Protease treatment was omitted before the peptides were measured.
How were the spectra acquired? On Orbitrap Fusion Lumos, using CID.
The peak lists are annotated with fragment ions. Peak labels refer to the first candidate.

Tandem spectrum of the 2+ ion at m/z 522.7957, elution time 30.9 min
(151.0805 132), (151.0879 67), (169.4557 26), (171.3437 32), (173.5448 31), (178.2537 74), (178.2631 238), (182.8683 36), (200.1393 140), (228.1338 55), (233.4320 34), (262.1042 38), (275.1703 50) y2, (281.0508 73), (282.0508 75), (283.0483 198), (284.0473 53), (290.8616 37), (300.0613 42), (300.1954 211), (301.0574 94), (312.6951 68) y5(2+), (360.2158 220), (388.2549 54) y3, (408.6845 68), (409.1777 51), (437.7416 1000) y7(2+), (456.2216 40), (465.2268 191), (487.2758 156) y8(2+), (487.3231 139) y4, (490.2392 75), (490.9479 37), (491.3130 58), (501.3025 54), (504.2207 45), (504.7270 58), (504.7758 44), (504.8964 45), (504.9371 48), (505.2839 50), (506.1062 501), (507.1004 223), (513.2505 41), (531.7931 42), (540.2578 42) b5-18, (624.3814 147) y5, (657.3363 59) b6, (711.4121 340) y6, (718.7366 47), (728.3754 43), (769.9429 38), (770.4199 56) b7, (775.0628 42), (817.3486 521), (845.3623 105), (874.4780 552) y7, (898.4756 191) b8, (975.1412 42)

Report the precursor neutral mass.
In daltons, 1043.577, from (m/z − 1.00728) × 2.

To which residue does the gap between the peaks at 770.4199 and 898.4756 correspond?
The gap is 128.0557, which matches glutamine (Q), residue mass 128.0586.

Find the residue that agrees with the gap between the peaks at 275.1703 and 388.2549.
The distance between the peaks is 113.0846, which fits the residue mass of leucine or isoleucine (L/I), 113.0841.

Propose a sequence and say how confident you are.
{"AVYSHVIQK": "99%"}

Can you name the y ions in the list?
y2, y3, y4, y5, y6, y7 and y8.

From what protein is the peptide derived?
L-serine dehydratase/L-threonine deaminase (SDS, P20132), residues 276 to 284.

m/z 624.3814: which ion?
The peak at m/z 624.3814 is y5: the last 5 residues (HVIQK), charge 1+.

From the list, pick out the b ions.
b6, b7 and b8.